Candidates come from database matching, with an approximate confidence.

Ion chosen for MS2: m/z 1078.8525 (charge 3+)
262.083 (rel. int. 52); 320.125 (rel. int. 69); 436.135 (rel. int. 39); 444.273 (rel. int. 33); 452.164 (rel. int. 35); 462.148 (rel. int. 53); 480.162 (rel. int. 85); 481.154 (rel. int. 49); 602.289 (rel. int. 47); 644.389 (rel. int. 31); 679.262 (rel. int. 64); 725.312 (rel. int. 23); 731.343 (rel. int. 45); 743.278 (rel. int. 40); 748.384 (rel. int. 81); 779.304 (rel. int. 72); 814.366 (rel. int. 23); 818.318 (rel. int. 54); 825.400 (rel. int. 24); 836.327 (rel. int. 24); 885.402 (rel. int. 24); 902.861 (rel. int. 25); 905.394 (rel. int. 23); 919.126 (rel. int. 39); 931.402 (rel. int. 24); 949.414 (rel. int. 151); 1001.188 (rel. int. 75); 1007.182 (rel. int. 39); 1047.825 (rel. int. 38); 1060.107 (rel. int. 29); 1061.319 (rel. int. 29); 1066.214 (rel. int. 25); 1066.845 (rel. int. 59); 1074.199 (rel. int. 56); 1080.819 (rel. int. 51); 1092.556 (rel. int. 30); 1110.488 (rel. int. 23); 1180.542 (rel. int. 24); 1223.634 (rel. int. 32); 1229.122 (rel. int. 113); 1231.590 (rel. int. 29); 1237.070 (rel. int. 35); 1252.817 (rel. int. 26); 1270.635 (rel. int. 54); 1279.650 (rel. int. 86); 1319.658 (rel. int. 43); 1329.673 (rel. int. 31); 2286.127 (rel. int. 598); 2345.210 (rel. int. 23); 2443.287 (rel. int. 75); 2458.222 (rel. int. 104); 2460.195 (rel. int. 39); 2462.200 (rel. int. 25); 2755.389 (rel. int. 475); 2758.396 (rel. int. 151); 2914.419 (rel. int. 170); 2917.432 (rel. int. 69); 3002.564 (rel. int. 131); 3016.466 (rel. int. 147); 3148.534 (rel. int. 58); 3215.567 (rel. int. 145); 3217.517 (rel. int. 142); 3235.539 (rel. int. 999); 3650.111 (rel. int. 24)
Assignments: 748.384 is y(6), 1092.556 is y(10), 2286.127 is y(21), 1329.673 is y(25)++, 2755.389 is y(26) +P, 3016.466 is y(28) +TC(cam), 320.125 is b(3) +SMT, 480.162 is b(4) +C(cam), 779.304 is b(7) +PTT, 836.327 is b(8) +G, 949.414 is b(9) +I, 1270.635 is y(24)-NH3++, 462.148 is b(4)-H2O, 818.318 is b(8)-H2O, 931.402 is b(9)-H2O, 452.164 is a(4)
Sequences that fit:
- SMTC(cam)PTTGIPEEMLTHIGSVASSVPLEDFK | fairly confident
Calculated monoisotopic mass: 3233.5294 Da | Mass error: +1.9 ppm | Share of listed intensity explained: 36% | Backbone bonds with an ion: 9 of 29 | From protein: 2-oxoglutarate dehydrogenase-like, mitochondrial (Ogdhl, E9Q7L0) | Protein's organism: Mus musculus | Neutral mass: 3233.536 Da | Residues whose order the peaks leave open: S1-M2, P10-V20, A21-V24, P25-K30

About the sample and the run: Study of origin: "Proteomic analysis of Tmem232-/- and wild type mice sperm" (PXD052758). The sample under study is from Mus musculus. Experimental condition: material: sperm from caudal epididymis; time: 8 weeks old; multiplexed genotypes: Tmem232 knockout and wild type. The proteins underwent trypsin digestion. MS used: timsTOF Pro. Fragment peaks have been charge-reduced to 1+ wherever their charge could be determined.